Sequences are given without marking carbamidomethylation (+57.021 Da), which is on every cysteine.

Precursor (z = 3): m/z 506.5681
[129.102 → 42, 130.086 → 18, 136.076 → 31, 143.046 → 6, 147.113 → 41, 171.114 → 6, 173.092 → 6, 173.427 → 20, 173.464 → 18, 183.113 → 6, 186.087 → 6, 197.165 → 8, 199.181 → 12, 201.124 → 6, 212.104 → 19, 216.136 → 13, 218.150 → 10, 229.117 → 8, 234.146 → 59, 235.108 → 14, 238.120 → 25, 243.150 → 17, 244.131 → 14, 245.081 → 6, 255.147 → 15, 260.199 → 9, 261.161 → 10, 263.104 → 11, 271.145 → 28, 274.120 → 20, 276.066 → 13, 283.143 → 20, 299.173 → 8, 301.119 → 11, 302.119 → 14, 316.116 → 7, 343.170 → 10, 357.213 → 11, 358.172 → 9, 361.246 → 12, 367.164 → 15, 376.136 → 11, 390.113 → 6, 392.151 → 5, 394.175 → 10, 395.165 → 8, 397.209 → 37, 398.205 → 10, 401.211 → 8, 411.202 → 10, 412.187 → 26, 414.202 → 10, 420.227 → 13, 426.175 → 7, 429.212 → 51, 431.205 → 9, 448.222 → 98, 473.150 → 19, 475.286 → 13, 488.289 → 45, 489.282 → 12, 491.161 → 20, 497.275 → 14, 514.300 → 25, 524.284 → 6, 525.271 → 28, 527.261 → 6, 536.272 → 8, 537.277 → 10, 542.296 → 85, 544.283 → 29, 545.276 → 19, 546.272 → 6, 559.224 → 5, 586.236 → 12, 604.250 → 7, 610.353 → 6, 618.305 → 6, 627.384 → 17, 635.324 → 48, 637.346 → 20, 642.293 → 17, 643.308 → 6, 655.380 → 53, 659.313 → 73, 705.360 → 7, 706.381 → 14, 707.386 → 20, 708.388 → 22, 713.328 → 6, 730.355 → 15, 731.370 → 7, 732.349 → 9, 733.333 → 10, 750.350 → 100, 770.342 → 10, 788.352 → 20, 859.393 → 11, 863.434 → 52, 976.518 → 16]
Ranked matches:
1. KGDFPNAEDFYSK, probability 99%
PTMs: none | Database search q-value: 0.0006 | Protein match: UDP-4-keto-6-deoxy-N-acetylglucosamine 4-aminotransferase (pseC, D5RFF7) | Observed mass: 1516.682 Da
Annotation:
ion	m/z
b4	448.222
b6	659.313
y2	234.146
y1-H2O	129.102
y1	147.113
y3	397.209
immonium Y	136.076
y4	544.283
internal PNAE	412.187
y6	788.352
b3-H2O	283.143
b5	545.276
y1-NH3	130.086
b6-NH3	642.293
b7	730.355
y2-H2O	216.136
a4	420.227
b8	859.393
y6-H2O	770.342
internal AED	316.116
b7-NH3	713.328
b5-H2O	527.261

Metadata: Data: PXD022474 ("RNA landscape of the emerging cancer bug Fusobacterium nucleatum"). Source organism: Fusobacterium nucleatum subsp. nucleatum ATCC 23726. Sample details: strain: ATCC 23726. The sample was digested using trypsin. Acquisition details: instrument Orbitrap Fusion, fragmentation HCD.